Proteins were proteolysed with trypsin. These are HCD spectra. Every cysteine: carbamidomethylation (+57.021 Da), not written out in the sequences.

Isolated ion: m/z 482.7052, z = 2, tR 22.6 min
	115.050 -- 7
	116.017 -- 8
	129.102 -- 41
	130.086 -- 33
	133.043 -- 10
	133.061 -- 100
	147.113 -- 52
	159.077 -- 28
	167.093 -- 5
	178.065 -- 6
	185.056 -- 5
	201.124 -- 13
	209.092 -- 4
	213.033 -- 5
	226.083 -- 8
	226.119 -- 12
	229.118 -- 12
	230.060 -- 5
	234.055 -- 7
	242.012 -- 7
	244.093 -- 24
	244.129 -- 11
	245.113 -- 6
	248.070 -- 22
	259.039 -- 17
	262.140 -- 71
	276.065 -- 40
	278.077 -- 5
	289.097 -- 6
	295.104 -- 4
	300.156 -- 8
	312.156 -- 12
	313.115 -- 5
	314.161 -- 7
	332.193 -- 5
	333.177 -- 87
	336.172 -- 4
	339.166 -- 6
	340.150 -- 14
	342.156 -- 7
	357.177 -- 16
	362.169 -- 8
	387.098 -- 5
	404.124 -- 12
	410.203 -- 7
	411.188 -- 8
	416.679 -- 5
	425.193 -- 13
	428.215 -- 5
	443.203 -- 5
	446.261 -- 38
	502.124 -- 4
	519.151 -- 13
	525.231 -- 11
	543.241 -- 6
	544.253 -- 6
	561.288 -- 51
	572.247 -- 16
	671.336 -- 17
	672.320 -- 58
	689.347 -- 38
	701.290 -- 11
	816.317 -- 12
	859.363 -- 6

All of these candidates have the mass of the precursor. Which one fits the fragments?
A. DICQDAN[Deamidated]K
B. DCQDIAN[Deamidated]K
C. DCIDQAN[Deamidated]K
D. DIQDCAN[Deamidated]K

B

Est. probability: 0.99
Interpreted peaks: y1 147.113, y2 262.140, y3 333.177, y4 446.261, y5 561.288, y6 689.347, y7++ 425.193, b2 276.065, b3 404.124, b4 519.151, y1-H2O 129.102, y1-NH3 130.086, y2-H2O 244.129, y2-NH3 245.113, y6-H2O 671.336, y6-NH3 672.320, y6-H2O++ 336.172, y7-NH3++ 416.679, b3-NH3 387.098, b4-NH3 502.124, a2 248.070, internal DI-CO 201.124, internal DI 229.118, internal QD 244.093, internal CQ 289.097, internal DIA 300.156, internal QDI 357.177, internal QDIA 428.215, immonium C(cam) 133.043